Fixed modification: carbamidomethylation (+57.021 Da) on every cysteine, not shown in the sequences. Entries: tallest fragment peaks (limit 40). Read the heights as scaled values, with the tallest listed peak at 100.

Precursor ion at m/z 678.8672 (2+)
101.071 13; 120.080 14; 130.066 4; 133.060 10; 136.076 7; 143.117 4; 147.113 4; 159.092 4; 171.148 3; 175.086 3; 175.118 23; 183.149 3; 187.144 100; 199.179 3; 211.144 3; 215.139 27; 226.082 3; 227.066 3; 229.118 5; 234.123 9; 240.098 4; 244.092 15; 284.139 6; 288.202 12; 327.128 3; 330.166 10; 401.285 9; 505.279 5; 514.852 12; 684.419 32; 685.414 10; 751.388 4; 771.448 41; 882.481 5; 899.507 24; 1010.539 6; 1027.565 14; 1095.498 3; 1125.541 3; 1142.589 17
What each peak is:
175.118  y1 +R
288.202  y2 +L
401.285  y3 +L
684.419  y5 +PW
771.448  y6 +S
899.507  y7 +Q
1027.565  y8 +Q
1142.589  y9 +D
215.139  b2 +TI
330.166  b3 +D
882.481  y7-NH3
1010.539  y8-NH3
505.279  y8-H2O 2+
187.144  a2
229.118  int(ID)
244.092  int(DQ)
284.139  int(PW)
101.071  imm(Q)
159.092  imm(W)
First choice: TIDQQSPWLLR
ID confidence: very strong
Formula: C61H97N17O18
Precursor error: +0.1 ppm
Bonds covered: 8 of 10
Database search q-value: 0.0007
Residues whose order the peaks leave open: T1-I2, P7-W8

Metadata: Sample from Saccharomycopsis capsularis. Experimental condition: strain: CBS5638; material: cells; time: 3 days (vegetative growth); medium: YPD agar. Digestion of the proteins employed trypsin. Instrument used: Q Exactive. Fragmentation used: HCD.